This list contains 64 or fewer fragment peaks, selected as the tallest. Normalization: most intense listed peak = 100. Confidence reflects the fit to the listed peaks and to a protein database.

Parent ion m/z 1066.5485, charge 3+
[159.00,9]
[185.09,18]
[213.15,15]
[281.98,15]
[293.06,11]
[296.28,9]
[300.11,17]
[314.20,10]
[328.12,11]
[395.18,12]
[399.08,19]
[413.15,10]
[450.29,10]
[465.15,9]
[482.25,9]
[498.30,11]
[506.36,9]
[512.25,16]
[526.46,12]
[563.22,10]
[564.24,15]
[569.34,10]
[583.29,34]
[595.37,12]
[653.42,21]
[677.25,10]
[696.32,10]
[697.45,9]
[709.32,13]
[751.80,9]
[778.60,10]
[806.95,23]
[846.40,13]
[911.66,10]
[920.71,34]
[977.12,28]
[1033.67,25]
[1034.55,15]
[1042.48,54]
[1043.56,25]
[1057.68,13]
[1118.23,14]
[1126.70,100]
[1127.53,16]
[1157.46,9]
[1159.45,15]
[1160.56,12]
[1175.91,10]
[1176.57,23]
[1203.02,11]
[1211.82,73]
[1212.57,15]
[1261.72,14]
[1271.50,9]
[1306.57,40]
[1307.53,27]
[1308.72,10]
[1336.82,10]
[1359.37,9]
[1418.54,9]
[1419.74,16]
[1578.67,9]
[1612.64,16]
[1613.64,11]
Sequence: VISLIC[Trioxidation]VAVWLINIGHFNDPVHGGSWFR (probable, 90%)
Modifications: trioxidation on C6 | Molecular formula: C149H221N39O38S | Theoretical neutral mass: 3196.6280 Da | Precursor mass error: -1.4 ppm | Explained intensity: 54% | Bonds covered: 18 of 27 | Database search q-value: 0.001 | Organism: Homo sapiens | Measured neutral mass: 3196.624 Da | Residues whose order the peaks leave open: V1-I2, W10-L11, N13-I14, G15-H16, P20-V21, S25-R28
Fragment annotation:
imm(W) 159.00
a2 185.09
b2 213.15
b3 300.11
b4-H2O 395.18
b4 413.15
a5 498.30
b5 526.46
y4 595.37
b6 677.25
y6 709.32
y13²⁺ or y20-H2O³⁺ 778.60
y14²⁺ 806.95
y7 846.40
y16²⁺ 920.71
y17²⁺ 977.12
y18²⁺ or y27³⁺ 1033.67
y9 1042.48
y9 M+1 1043.56
y19²⁺ 1126.70
y10 1157.46
y20²⁺ 1175.91
y21²⁺ 1211.82
y11 1271.50
y23²⁺ or b25-H2O²⁺ 1336.82
y12 1418.54
y14 1612.64
y14 M+1 1613.64

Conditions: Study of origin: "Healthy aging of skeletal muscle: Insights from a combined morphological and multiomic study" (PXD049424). This one is from Homo sapiens. Sample conditions: material: skeletal muscle biopsy; clinical group: healthy (no neuromuscular disorder); extract: whole tissue protein lysate, tryptic digest. Cleavage enzyme: trypsin. The instrument in this experiment was Orbitrap Fusion Lumos; ions were fragmented by HCD. Fragment tolerance: 0.5 m/z.